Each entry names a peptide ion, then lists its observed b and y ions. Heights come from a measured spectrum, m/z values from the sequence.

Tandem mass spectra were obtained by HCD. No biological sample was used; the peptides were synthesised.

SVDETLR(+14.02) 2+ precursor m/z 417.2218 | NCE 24
187.11 200 b2+,
189.13 20 y1+,
302.13 30 b3+,
302.22 20 y2+,
373.71 10 y6++,
403.27 70 y3+,
532.31 100 y4+,
647.34 999 y5+,
746.40 10 y6+

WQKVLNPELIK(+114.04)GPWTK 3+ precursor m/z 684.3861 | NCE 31
147.11 140 y1+,
248.16 160 y2+,
315.15 210 b2+,
385.22 50 b6++,
415.73 70 y6++,
433.75 70 b7++,
434.24 60 y3+,
443.24 30 b3+,
472.27 120 y7++,
498.27 290 b8++,
528.81 100 y8++,
531.29 220 y4+,
542.31 110 b4+,
554.81 110 b9++,
588.31 999 y5+,
641.86 400 y10++,
655.39 100 b5+,
698.88 30 y11++,
732.42 50 b11++,
769.44 310 b6+,
804.96 30 y13++,
809.46 50 b13++,
830.45 869 y6+,
869.01 270 y14++,
933.04 60 y15++,
943.54 539 y7+,
995.53 160 b8+,
1056.62 509 y8+,
1108.61 130 b9+,
1185.66 50 y9+,
1221.70 60 b10+,
1282.72 120 y10+

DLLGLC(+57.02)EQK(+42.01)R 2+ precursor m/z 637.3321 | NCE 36
175.12 140 y1+,
229.12 440 b2+,
342.20 50 b3+,
345.22 70 y2+,
381.68 70 y5++,
399.22 130 b4+,
438.22 30 y6++,
473.28 170 y3+,
523.28 20 y8++,
602.33 230 y4+,
762.36 669 y5+,
875.44 200 y6+,
932.46 999 y7+,
1045.55 180 y8+

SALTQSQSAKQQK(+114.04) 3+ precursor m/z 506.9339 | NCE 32
131.08 999 y1++,
159.08 559 b2+,
261.16 420 y1+,
272.16 130 b3+,
373.21 90 b4+,
389.21 110 y2+,
509.77 90 y8++,
517.27 60 y3+,
565.79 110 b11++,
573.80 110 y9++,
624.32 290 y10++,
645.37 210 y4+,
680.86 110 y11++,
716.40 210 y5+,
803.44 500 y6+,
931.50 90 y7+,
1018.53 500 y8+

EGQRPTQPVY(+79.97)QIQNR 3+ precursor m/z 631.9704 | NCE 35
175.12 180 y1+,
289.16 180 y2+,
315.13 10 b3+,
335.17 30 b6++,
399.20 100 b7++,
417.22 380 y3+,
447.73 60 b8++,
471.23 120 b4+,
500.73 20 y7++,
530.30 340 y4+,
549.26 649 y8++,
658.36 380 y5+,
669.33 150 b6+,
790.39 10 y12++,
797.39 799 b7+,
882.93 30 y14++,
901.39 999 y6+,
993.51 50 b9+,
1000.46 250 y7+,
1097.51 470 y8+

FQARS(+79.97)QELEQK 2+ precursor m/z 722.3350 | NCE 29
147.11 579 y1+,
275.17 679 y2+,
276.13 260 b2+,
404.21 260 y3+,
503.27 160 b4+,
517.30 360 y4+,
584.77 230 y9++,
585.25 150 b9++,
649.28 140 b10++,
774.40 100 y6+,
927.37 460 b7+,
1040.46 539 b8+,
1169.50 999 b9+,
1297.56 240 b10+

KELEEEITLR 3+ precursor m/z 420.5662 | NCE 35
175.12 360 y1+,
195.13 20 y3++,
251.67 20 y4++,
258.14 70 b2+,
288.20 220 y2+,
371.23 130 b3+,
389.25 999 y3+,
500.27 110 b4+,
502.33 410 y4+,
629.31 120 b5+,
631.38 90 y5+,
758.36 120 b6+,
760.42 10 y6+

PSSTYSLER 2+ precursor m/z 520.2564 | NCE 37
175.12 250 y1+,
185.09 190 b2+,
272.12 30 b3+,
304.16 40 y2+,
417.25 40 y3+,
504.28 220 y4+,
667.34 250 y5+,
768.39 200 y6+,
855.42 599 y7+,
942.45 999 y8+

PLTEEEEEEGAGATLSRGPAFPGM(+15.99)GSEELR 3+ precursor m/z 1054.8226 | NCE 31
175.12 240 y1+,
211.14 999 b2+,
288.20 430 y2+,
312.19 629 b3+,
417.25 120 y3+,
441.23 430 b4+,
496.23 120 y9++,
546.29 40 y4+,
569.76 30 y10++,
570.28 410 b5+,
633.32 30 y5+,
682.32 40 y13++,
690.34 80 y6+,
699.32 270 b6+,
760.37 20 y14++,
803.89 80 y15++,
828.36 210 b7+,
860.43 80 y16++,
894.40 40 y8+,
900.42 80 b17++,
910.95 120 y17++,
946.47 90 y18++,
957.40 160 b8+,
974.98 380 y19++,
991.45 270 y9+,
1010.50 160 y20++,
1012.97 20 b20++,
1039.01 609 y21++,
1086.45 130 b9+,
1103.53 360 y22++,
1138.52 60 y10+,
1143.47 50 b10+,
1168.05 280 y23++,
1232.57 380 y24++,
1265.57 579 b25++,
1297.10 340 y25++,
1306.61 30 y12+,
1361.62 270 y26++,
1363.63 70 y13+,
1426.14 190 y27++,
1476.66 440 y28++,
1533.20 60 y29++

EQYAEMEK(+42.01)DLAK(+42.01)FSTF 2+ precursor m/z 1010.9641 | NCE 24
166.09 160 y1+,
258.11 180 b2+,
267.13 999 y2+,
354.17 220 y3+,
501.23 559 y4+,
621.25 250 b5+,
671.34 529 y5+,
760.85 829 b12++,
1051.44 250 b8+,
1166.47 270 b9+,
1279.55 579 b10+,
1350.59 999 b11+,
1520.69 519 b12+

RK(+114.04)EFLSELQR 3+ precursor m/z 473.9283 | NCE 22
175.12 30 y1+,
208.63 10 y3++,
264.65 10 b3++,
303.18 80 y2+,
316.67 150 y5++,
338.18 90 b4++,
373.21 80 y6++,
394.72 350 b5++,
399.25 10 b2+,
416.26 260 y3+,
438.24 120 b6++,
502.76 50 b7++,
528.29 80 b3+,
545.30 280 y4+,
559.30 40 b8++,
623.33 10 b9++,
632.34 999 y5+,
675.36 190 b4+,
745.42 100 y6+,
788.44 170 b5+,
875.47 20 b6+,
892.49 10 y7+,
1004.52 30 b7+

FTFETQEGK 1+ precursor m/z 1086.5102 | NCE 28
204.13 140 y2+,
249.12 160 b2+,
333.18 250 y3+,
396.19 50 b3+,
461.24 430 y4+,
525.23 360 b4+,
562.28 999 y5+,
626.28 240 b5+,
691.33 350 y6+,
754.34 270 b6+,
838.39 500 y7+,
883.38 360 b7+,
939.44 130 y8+,
940.40 130 b8+

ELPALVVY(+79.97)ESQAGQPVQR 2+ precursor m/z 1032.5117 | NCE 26
175.12 120 y1+,
243.13 30 b2+,
303.18 140 y2+,
411.22 140 b4+,
499.30 999 y4+,
524.31 270 b5+,
623.38 300 b6+,
627.36 40 y5+,
684.38 380 y6+,
722.44 110 b7+,
755.42 370 y7+,
883.47 100 y8+,
911.45 719 y16++,
965.47 30 b8+,
970.51 240 y9+,
1094.52 70 b9+,
1099.55 200 y10+,
1309.61 70 b11+,
1342.58 380 y11+,
1380.64 100 b12+,
1441.65 599 y12+,
1540.72 300 y13+,
1565.72 90 b14+,
1653.80 30 y14+